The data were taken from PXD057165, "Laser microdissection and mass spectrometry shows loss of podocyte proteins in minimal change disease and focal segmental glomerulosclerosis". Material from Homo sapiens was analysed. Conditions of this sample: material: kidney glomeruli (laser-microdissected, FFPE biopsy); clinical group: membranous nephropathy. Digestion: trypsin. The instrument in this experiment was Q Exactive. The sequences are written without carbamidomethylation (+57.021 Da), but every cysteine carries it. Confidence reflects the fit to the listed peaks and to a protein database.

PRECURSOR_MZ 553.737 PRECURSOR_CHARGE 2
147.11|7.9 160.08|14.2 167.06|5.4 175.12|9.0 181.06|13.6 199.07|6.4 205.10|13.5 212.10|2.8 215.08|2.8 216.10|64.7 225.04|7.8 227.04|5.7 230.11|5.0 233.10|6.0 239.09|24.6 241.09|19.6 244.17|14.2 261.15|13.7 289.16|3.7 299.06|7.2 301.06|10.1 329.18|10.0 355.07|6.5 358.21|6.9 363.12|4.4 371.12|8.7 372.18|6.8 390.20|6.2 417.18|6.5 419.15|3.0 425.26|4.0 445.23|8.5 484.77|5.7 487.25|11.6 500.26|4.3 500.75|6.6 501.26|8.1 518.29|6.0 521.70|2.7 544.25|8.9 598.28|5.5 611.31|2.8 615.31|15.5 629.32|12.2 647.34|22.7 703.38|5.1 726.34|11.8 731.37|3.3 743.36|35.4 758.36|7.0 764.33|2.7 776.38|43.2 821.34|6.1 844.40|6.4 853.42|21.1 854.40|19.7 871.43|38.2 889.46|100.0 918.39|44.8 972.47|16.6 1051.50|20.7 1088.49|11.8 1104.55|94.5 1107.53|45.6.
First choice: STPGSN(+0.98)SADGGR
Assignment confidence: 40%
Alternative assignments: none of these 60%
Neutral mass: 1105.459 Da
Fragment annotation: y1 175.12, y3 289.16, y6-18 544.25, y8 764.33, y9 821.34, y10 918.39